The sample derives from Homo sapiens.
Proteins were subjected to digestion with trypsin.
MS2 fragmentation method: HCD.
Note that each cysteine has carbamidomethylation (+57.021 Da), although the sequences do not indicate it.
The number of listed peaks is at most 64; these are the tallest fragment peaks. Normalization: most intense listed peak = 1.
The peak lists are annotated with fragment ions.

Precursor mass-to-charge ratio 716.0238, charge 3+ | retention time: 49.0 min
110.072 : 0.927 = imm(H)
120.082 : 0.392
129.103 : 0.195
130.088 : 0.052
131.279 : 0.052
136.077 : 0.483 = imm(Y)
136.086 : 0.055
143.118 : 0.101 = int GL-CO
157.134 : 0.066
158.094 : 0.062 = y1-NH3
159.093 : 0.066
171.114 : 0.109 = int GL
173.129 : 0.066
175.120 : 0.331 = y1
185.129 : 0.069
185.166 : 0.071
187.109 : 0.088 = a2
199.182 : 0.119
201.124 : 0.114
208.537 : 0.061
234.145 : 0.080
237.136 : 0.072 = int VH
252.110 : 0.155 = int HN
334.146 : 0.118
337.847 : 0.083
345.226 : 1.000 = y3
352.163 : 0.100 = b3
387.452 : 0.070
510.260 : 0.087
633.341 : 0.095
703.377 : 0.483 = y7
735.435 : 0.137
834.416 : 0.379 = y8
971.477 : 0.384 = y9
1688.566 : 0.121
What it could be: {"DVHNIYGLYVHMATADGLR as its M+1 isotope": "85%", "other": "15%"}
Monoisotopic mass: 2144.0473 Da | Intensity explained: 68% | Backbone bonds with an ion: 6 of 18 | Source protein: Neutral alpha-glucosidase AB (GANAB, Q14697) | Protein positions: 570-588 | Species: Homo sapiens | Neutral mass: 2145.050 Da (M+1 peak) | Order not shown by the fragments: D1-H3, N4-V10, A13-D16, G17-L18